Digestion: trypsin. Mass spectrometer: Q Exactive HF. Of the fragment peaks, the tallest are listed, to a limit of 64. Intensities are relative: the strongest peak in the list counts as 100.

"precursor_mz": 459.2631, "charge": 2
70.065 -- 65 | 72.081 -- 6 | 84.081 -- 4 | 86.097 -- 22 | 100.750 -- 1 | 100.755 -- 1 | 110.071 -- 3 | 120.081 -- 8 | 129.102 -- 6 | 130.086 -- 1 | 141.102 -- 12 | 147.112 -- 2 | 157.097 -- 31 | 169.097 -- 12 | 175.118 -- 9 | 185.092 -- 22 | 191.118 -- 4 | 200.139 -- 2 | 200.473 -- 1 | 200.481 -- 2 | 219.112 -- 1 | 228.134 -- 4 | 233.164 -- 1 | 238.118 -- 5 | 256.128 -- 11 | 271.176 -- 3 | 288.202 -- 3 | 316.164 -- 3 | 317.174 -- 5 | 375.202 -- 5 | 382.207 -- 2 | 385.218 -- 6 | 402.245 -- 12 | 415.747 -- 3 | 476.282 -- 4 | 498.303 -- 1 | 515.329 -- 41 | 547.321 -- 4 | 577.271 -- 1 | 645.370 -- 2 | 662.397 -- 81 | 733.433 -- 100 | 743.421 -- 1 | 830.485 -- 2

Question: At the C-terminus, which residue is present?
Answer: Arginine, R.

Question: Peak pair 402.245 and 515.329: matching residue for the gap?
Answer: A residue mass of 113.084, that of leucine or isoleucine (L/I), matches the observed gap of 113.084.

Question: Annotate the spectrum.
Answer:
y(1) 175.118
y(2) 288.202
y(3) 402.245
y(4) 515.329
y(5) 662.397
y(6) 733.433
y(7) 830.485
y(7)^2 415.747
b(2) 185.092
b(3) 256.128
y(2)-NH3 271.176
y(3)-NH3 385.218
y(4)-NH3 498.303
y(5)-NH3 645.370
b(3)-H2O 238.118
a(2) 157.097
a(3) 228.134
int(PA-CO) 141.102
int(PA) 169.097
int(AF-CO) 191.118
int(AF) 219.112
int(PAF) 316.164
int(FIN) 375.202
imm. P 70.065
imm. L/I 86.097
imm. F 120.081

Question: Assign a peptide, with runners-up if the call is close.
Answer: SPAFINLR
Match confidence: near certain

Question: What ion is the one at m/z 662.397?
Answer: The signal at m/z 662.397 corresponds to y(5), namely the last 5 residues (FINLR), charge 1+.